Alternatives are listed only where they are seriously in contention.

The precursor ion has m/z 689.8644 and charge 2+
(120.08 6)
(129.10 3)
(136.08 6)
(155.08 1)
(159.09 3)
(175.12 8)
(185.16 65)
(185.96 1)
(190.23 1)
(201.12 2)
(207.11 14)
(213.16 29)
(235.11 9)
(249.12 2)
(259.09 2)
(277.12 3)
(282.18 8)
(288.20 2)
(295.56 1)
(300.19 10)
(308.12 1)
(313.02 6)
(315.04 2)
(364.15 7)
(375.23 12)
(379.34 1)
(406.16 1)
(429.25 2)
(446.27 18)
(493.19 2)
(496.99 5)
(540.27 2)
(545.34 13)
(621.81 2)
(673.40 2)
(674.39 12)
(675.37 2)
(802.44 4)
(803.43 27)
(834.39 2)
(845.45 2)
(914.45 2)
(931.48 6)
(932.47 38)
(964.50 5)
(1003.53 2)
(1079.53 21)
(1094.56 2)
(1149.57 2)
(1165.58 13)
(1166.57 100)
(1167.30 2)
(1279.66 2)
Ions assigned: 175.12 (y_1 +R) | 288.20 (y_2 +I) | 375.23 (y_3 +S) | 446.27 (y_4 +A) | 545.34 (y_5 +V) | 674.39 (y_6 +Q(deam)) | 803.43 (y_7 +E) | 932.47 (y_8 +E) | 1079.53 (y_9 +F) | 540.27 (y_9²⁺) | 1166.57 (y_10 +S) | 1279.66 (y_11 +I) | 213.16 (b_2 +VI) | 300.19 (b_3 +S) | 834.39 (b_7) | 914.45 (y_8-H2O) | 282.18 (b_3-H2O) | 429.25 (b_4-H2O) | 185.16 (a_2) | 201.12 (IS internal) | 207.11 (SF-CO internal) | 235.11 (SF internal) | 249.12 (FE-CO internal) | 259.09 (EE internal) | 277.12 (FE internal) | 364.15 (SFE internal) | 406.16 (FEE internal) | 493.19 (SFEE internal) | 120.08 (F immonium)
Likeliest peptide: VISFEEQ(deam)VASIR
Probability: 0.99
Modifications: deamidation on Q7
Formula: C61H99N15O21
Monoisotopic mass: 1377.7140 Da
Taxon: Homo sapiens

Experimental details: Species sampled: Homo sapiens. Peptides were produced with trypsin as the protease. Precursor fragmentation: HCD.